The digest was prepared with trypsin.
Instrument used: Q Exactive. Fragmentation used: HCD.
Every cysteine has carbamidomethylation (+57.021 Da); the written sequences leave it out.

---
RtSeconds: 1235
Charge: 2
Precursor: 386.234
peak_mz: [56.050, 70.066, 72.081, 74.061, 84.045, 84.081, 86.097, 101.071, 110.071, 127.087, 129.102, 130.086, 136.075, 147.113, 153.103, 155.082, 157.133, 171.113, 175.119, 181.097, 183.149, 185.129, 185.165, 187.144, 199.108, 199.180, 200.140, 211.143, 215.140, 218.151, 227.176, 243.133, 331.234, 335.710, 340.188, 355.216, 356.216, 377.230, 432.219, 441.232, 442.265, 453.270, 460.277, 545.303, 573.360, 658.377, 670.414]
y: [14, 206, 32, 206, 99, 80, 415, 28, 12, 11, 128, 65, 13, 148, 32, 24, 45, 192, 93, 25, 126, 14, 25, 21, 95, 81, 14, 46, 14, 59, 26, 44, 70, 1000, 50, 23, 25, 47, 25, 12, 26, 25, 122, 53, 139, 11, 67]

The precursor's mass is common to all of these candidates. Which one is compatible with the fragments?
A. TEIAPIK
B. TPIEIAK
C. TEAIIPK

B

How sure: 99%
Explained peaks: 70.066 = immonium P, 74.061 = a1, 84.045 = immonium E-18, 84.081 = immonium K-17, 86.097 = immonium L/I, 129.102 = y1-18, 130.086 = y1-17, 147.113 = y1, 157.133 = int. IA-28, 171.113 = a2, 181.097 = b2-18, 183.149 = int. PI-28, 185.129 = int. IA, 199.108 = b2, 200.140 = y2-18, 211.143 = int. PI, 215.140 = int. IE-28, 218.151 = y2, 243.133 = int. IE, 331.234 = y3, 335.710 = y6(2+), 340.188 = int. PIE, 356.216 = int. IEI, 377.230 = prec-18(2+), 441.232 = b4, 442.265 = y4-18, 453.270 = int. PIEI, 460.277 = y4, 573.360 = y5, 670.414 = y6